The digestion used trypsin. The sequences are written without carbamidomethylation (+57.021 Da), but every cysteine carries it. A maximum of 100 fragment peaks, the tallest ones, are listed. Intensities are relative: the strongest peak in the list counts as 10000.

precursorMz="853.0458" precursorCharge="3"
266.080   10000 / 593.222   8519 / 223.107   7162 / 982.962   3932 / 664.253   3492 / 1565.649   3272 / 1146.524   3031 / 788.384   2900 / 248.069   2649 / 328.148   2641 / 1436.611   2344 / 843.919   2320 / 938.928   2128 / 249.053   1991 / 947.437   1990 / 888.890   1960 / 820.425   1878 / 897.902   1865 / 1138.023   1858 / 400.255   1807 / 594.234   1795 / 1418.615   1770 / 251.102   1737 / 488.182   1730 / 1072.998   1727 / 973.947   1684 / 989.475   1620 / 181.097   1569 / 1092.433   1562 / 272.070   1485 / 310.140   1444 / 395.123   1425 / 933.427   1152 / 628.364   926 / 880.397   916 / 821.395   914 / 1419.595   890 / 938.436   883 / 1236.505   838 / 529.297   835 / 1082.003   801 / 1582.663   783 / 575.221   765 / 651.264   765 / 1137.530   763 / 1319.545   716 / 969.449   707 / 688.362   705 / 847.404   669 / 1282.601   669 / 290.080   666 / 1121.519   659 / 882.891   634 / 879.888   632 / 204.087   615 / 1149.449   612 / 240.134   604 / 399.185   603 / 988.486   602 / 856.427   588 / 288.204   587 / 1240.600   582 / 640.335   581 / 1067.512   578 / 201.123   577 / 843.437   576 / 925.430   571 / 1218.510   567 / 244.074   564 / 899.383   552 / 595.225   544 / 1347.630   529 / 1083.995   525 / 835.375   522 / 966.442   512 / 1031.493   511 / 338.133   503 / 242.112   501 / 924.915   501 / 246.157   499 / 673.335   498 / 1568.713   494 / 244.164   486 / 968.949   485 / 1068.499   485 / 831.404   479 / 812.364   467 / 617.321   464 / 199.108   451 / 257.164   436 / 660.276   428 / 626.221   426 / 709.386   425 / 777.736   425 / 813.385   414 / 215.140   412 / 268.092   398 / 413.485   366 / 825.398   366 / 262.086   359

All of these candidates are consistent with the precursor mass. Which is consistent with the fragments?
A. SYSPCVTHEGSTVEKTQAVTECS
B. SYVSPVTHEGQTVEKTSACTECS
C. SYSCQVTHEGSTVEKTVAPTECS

Chosen: C (SYSCQVTHEGSTVEKTVAPTECS).

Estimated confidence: secure, 99%
Labelled peaks: 266.080 (y2 +CS) | 395.123 (y3 +E) | 593.222 (y5 +PT) | 664.253 (y6 +A) | 1121.519 (y10) | 966.442 (y18 2+) | 251.102 (b2 +SY) | 338.133 (b3 +S) | 626.221 (b5 +CQ) | 1092.433 (b9) | 1149.449 (b10 +G) | 1236.505 (b11 +S) | 1436.611 (b13 +TV) | 1565.649 (b14 +E) | 897.902 (b16 2+ +KT) | 947.437 (b17 2+ +V) | 982.962 (b18 2+ +A) | 1031.493 (b19 2+ +P) | 1082.003 (b20 2+ +T) | 1146.524 (b21 2+ +E) | 248.069 (y2-H2O) | 575.221 (y5-H2O) | 1319.545 (b12-H2O) | 660.276 (b12-H2O 2+) | 1418.615 (b13-H2O) | 1419.595 (b13-NH3) | 888.890 (b16-H2O 2+) | 938.436 (b17-H2O 2+) | 938.928 (b17-NH3 2+) | 973.947 (b18-H2O 2+) | 1072.998 (b20-H2O 2+) | 1137.530 (b21-H2O 2+) | 1138.023 (b21-NH3 2+) | 223.107 (a2) | 310.140 (a3) | 181.097 (int. PT-H2O) | 199.108 (int. PT) | 201.123 (int. VT) | 262.086 (int. EC-CO) | 272.070 (int. EC-H2O) | 290.080 (int. EC) | 328.148 (int. PTE) | 399.185 (int. APTE) | 400.255 (int. KTVA) | 488.182 (int. PTEC)